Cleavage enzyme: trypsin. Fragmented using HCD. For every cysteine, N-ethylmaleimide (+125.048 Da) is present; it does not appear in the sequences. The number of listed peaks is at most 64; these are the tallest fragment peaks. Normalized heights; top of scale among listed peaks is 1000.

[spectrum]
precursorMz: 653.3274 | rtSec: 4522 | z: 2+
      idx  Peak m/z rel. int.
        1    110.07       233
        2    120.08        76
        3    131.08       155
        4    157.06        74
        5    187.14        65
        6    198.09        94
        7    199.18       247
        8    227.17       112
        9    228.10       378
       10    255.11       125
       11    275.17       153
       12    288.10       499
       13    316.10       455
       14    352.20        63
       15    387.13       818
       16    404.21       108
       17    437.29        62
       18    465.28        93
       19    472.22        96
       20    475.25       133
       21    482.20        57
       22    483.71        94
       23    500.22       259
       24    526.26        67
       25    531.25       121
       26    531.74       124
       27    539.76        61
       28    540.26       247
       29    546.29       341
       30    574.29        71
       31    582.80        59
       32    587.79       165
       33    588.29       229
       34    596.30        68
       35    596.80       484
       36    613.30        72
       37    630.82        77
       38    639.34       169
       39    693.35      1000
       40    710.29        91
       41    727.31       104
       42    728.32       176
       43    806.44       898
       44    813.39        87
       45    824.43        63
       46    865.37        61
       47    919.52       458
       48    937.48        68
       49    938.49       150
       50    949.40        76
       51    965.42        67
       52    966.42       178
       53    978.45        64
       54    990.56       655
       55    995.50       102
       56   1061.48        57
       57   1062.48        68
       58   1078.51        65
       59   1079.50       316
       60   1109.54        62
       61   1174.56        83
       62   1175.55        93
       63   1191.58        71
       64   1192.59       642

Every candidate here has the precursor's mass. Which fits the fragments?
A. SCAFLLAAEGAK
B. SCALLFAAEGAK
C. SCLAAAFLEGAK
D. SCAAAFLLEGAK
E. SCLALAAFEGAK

Select B (SCALLFAAEGAK). The counts of b and y ions that match are 8 for A, 12 for B, 6 for C, 6 for D and 8 for E.

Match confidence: confident
Ion assignments: 693.35 -> y7; 806.44 -> y8; 387.13 -> b3; 990.56 -> y10; 288.10 -> a2; 919.52 -> y9; 316.10 -> b2; 546.29 -> y6; 500.22 -> b4; 199.18 -> internal LL-CO; 275.17 -> y3; 475.25 -> y5; 227.17 -> internal LL; 404.21 -> y4; 472.22 -> a4; 813.39 -> b7-H2O; 120.08 -> Imm-F; 613.30 -> b5; 482.20 -> b4-H2O